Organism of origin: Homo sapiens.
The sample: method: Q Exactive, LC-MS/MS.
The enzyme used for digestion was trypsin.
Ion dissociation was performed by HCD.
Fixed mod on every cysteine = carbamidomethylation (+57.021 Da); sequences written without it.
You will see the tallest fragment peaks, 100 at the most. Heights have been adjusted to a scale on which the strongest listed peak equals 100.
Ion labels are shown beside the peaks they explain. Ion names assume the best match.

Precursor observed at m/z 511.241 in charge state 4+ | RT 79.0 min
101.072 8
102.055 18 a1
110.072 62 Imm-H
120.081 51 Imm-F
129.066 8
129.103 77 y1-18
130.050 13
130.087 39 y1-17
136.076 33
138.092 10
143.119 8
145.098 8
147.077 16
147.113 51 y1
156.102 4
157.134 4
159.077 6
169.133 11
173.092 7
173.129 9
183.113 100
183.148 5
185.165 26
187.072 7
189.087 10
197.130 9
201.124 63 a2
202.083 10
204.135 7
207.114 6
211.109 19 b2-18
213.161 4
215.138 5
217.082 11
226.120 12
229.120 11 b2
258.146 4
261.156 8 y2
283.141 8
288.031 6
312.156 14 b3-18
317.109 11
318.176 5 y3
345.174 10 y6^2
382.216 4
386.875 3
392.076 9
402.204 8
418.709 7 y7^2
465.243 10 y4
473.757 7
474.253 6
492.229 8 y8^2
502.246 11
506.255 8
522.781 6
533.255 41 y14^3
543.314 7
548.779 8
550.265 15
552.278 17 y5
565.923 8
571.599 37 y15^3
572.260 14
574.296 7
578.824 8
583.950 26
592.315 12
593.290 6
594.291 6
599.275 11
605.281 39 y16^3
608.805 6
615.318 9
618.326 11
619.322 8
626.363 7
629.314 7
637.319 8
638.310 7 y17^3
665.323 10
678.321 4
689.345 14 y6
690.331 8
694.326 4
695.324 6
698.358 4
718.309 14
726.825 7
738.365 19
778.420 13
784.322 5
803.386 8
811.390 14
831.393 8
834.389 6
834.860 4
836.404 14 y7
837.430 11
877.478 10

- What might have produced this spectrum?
  1) EVTDSRSGNIM[Oxidation]FHSFGNK (99%)

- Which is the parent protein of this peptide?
  Acetyl-CoA carboxylase 2 (ACACB, O00763), residues 1666 to 1683.

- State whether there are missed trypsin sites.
  1, after R6.

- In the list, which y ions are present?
  y1, y2, y3, y4, y5, y6, y7, y8, y14, y15, y16 and y17.